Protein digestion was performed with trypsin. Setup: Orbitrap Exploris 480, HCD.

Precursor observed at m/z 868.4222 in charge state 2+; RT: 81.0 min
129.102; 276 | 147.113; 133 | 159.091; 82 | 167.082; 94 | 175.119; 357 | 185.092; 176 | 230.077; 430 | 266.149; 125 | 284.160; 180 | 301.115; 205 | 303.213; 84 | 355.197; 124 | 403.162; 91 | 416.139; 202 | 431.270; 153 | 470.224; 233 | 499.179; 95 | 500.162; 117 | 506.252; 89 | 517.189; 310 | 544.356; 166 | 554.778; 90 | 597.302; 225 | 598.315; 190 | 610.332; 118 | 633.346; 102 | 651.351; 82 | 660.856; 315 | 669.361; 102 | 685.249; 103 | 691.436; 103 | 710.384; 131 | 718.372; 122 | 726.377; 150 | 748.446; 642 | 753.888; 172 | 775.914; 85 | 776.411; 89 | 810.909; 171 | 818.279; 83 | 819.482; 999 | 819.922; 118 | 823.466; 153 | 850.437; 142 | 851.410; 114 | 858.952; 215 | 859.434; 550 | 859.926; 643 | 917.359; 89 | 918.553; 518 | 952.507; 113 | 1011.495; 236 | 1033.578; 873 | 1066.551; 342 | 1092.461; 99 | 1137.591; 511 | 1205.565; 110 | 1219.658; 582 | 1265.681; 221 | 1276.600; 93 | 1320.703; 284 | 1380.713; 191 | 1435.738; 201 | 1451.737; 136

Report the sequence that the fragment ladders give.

The neutral mass calculated from the precursor m/z 868.4222 and charge 2+ is 1734.830 Da.

y-ion ladder, read starting at the C-terminus, from H2O plus a proton (19.018):
y1 175.119: +156.101 = R
y2 303.213: +128.094 = K
y3 431.270: +128.057 = Q
y4 544.356: +113.086 = L/I
y6 748.446: +204.090 = perhaps F + G (order unknown)
y7 819.482: +71.036 = A
y8 918.553: +99.071 = V
y9 1033.578: +115.025 = D
y10 1219.658: +186.080 = W
y11 1320.703: +101.045 = T
y12 1435.738: +115.035 = D
Subtract the last y ion from the whole peptide (MH+): 300.10 = a stretch of undetermined residues

b ions in order from the N-terminus, measured from a proton (1.007):
b2 230.077: +229.070 = perhaps D + N (order unknown)
b3 301.115: +71.038 = A
b4 416.139: +115.024 = D
b5 517.189: +101.050 = T
b ion 917.359: +400.170 = a stretch of undetermined residues

Reading, N- to C-terminus: [gap 229.070]ADTWDVA[gap 204.090]LQKR (unresolved stretches are given as masses). Mass does not tell L from I, so L stands for either.

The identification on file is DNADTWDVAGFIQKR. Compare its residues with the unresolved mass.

- DN: calculated 229.070, observed 229.070
- GF: calculated 204.090, observed 204.090
Total: 1734.833 Da calculated, 1734.830 Da from the precursor.

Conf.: almost certain, 99%
Fragment matches: y7 at 819.482 | y9 at 1033.578 | y6 at 748.446 | y10 at 1219.658 | y8 at 918.553 | b2 at 230.077 | y1 at 175.119 | y11(2+) at 660.856 | b5 at 517.189 | y11 at 1320.703 | b3 at 301.115 | b4 at 416.139 | y12 at 1435.738 | y13(2+) at 753.888 | y14(2+) at 810.909 | y4 at 544.356 | y3 at 431.270 | y12(2+) at 718.372 | y10(2+) at 610.332 | b5-NH3 at 500.162 | b5-H2O at 499.179 | internal-DTW at 403.162 | b8 at 917.359 | y2 at 303.213 | imm. W at 159.091